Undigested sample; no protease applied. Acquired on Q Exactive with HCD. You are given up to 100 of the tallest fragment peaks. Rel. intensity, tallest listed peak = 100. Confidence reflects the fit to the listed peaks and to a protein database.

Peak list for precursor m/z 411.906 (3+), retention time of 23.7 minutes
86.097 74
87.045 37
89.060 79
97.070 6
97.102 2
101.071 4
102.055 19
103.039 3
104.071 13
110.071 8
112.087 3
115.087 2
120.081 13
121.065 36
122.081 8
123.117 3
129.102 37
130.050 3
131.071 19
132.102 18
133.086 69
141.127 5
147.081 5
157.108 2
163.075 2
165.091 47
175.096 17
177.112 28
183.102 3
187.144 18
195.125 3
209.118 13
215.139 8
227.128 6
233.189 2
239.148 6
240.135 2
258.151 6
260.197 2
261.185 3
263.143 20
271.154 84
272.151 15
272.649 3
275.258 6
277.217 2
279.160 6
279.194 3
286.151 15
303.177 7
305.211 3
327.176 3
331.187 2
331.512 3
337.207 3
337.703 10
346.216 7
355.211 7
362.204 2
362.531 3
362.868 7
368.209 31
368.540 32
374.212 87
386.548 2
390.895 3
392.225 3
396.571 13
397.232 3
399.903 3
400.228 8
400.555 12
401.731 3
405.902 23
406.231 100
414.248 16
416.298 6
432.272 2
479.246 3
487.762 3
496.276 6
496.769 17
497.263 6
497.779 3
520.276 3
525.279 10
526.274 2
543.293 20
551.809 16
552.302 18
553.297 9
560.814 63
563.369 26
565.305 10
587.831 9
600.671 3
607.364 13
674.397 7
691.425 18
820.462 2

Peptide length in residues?
A total of 9 residues.

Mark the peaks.
132.102 is y1 +L, 260.197 is y2 +K, 416.298 is y3 +R, 563.369 is y4 +F, 691.425 is y5 +Q, 346.216 is y5^2+, 820.462 is y6 +E, 286.151 is b2 +RE, 414.248 is b3 +K, 543.293 is b4 +E, 272.151 is b4^2+, 487.762 is b7^2+ +QFR, 551.809 is b8^2+ +K, 674.397 is y5-NH3, 337.703 is y5-NH3^2+, 401.731 is y6-H2O^2+, 525.279 is b4-H2O, 263.143 is b4-H2O^2+, 327.176 is b5-H2O^2+, 479.246 is b7-NH3^2+, 405.902 is precursor-H2O^3+, 406.231 is precursor-NH3^3+, 432.272 is int(FRK), 86.097 is Imm-L/I, 101.071 is Imm-Q, 102.055 is Imm-E, 112.087 is Imm-R-NH3, 120.081 is Imm-F

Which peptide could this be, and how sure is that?
#1 REKEQFRKL, 99%

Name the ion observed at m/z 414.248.
m/z 414.248 is labelled b3, which refers to the first 3 residues (REK), charge 1+.